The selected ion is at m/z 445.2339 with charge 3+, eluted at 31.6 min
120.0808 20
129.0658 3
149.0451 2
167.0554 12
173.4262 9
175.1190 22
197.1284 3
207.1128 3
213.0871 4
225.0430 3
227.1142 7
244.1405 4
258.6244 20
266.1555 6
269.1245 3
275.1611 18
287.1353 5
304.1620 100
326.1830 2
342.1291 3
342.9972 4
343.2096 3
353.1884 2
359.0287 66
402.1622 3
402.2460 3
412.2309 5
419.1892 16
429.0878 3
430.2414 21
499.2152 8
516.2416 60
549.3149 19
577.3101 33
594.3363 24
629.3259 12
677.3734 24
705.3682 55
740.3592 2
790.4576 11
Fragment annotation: 120.08 (imm. F); 175.12 (y1); 207.11 (b4-NH3^2); 213.09 (int(PD)); 227.11 (b2-NH3); 244.14 (b2); 258.62 (y4^2); 287.14 (y2-NH3); 304.16 (y2); 326.18 (b3-NH3); 342.13 (int(PDE)); 343.21 (b3); 353.19 (b6^2); 402.16 (y3-NH3); 402.25 (a4); 412.23 (b4-H2O); 419.19 (y3); 430.24 (b4); 499.22 (y4-NH3); 516.24 (y4); 549.31 (a5); 577.31 (b5); 629.33 (y5); 677.37 (a6); 705.37 (b6); 740.36 (y6-NH3)
Putative peptide: SRVSFQLPDER
Chance of being right: 99%
PTMs: none
Formula: C57H92N18O19
Monoisotopic mass: 1332.6786 Da
Error: +0.9 ppm
Share of listed intensity explained: 73%
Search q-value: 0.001
Observed mass: 1332.680 Da

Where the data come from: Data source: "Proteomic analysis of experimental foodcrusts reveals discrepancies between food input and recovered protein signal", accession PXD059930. Salmon, beef fat and beetroot were mixed in 20% steps (21 mixtures), cooked repeatedly in ceramic vessels and the charred foodcrust was sampled after the 1st, 5th and 9th cooking and after 52 days of burial. Proteomics tested how well the recovered proteins reflect the food input. This deposit holds a few food reference runs and a foodcrust run. Enzyme used for proteolysis: trypsin. Acquisition: HCD on Orbitrap Fusion.